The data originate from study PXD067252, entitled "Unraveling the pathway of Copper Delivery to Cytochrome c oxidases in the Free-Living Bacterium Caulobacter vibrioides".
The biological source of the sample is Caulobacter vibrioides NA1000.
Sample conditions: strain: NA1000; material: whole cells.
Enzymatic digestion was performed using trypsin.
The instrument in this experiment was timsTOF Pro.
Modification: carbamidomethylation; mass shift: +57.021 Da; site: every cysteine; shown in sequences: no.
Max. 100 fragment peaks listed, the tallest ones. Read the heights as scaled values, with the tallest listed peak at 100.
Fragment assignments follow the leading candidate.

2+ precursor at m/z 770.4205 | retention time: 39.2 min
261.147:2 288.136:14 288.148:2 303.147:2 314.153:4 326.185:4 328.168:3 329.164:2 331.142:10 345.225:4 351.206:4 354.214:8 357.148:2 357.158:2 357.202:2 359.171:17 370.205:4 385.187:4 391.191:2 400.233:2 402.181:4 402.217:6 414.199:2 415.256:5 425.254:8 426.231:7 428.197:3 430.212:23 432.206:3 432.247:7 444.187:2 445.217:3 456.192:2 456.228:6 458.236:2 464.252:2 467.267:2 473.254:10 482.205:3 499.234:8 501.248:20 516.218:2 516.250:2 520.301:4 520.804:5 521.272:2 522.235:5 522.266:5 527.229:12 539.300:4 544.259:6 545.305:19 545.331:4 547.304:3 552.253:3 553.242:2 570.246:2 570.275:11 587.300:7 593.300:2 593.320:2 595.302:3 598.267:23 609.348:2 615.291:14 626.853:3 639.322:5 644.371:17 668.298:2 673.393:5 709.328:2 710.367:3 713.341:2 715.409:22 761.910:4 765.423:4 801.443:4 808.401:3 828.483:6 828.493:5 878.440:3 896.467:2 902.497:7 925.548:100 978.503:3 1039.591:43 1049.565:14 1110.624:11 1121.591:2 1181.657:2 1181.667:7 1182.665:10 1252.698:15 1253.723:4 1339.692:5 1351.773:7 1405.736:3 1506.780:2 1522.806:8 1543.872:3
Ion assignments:
  345.225 y3
  545.305 y5
  644.371 y6
  715.409 y7
  828.493 y8
  925.548 y9
  1039.591 y10
  520.301 y10++
  1110.624 y11
  1181.667 y12
  1252.698 y13
  626.853 y13++
  1351.773 y14
  288.136 b3
  359.171 b4
  430.212 b5
  501.248 b6
  615.291 b7
  896.467 b10
  547.304 y11-NH3++
  598.267 b7-NH3
  808.401 b9-NH3
  978.503 b11-NH3
  402.217 a5
  473.254 a6
  587.300 a7
  761.910 p-NH3++
  520.804 y10++ 13C
Rank 1: GMVAAANPLAVEAGLR (prob. 0.99)
Elemental formula: C66H114N20O20S | Calculated monoisotopic mass: 1538.8239 Da | Intensity explained: 58% | Bond coverage: 11 of 15 | From protein: Glutathione hydrolase proenzyme (CCNA_00565, A0A0H3C5S0) | Position in protein: 46-61 | Taxon: Caulobacter vibrioides | Precursor neutral mass: 1538.826 Da